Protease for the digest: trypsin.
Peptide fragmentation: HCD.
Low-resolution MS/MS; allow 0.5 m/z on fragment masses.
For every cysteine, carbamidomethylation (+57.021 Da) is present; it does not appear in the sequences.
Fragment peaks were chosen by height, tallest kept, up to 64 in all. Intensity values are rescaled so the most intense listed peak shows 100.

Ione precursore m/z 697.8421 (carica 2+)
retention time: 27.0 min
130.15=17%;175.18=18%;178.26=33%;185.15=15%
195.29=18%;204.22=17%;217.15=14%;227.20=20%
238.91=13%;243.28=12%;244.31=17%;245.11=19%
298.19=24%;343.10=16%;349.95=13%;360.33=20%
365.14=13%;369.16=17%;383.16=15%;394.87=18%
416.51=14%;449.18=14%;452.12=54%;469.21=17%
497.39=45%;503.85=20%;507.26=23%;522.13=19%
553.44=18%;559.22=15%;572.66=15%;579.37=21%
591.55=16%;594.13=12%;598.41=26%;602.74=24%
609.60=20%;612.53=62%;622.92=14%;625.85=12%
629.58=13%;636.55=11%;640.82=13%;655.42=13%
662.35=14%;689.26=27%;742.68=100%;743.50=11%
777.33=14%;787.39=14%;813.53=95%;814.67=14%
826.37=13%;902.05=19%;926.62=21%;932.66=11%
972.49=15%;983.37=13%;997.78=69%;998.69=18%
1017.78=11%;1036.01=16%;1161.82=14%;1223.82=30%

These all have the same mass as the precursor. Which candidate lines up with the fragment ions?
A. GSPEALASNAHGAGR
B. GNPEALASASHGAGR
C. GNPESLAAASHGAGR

B, GNPEALASASHGAGR. Number of matched b and y ions: 4 for A, 11 for B and 8 for C.

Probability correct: 99%
Peak labels:
* 175.18 = y1
* 360.33 = y4
* 469.21 = b5
* 497.39 = y5
* 612.53 = y13 2+
* 655.42 = y7
* 689.26 = precursor-H2O 2+
* 742.68 = y8
* 743.50 = y8 isotope
* 813.53 = y9
* 814.67 = y9 isotope
* 926.62 = y10
* 997.78 = y11
* 998.69 = y11 isotope
* 1223.82 = y13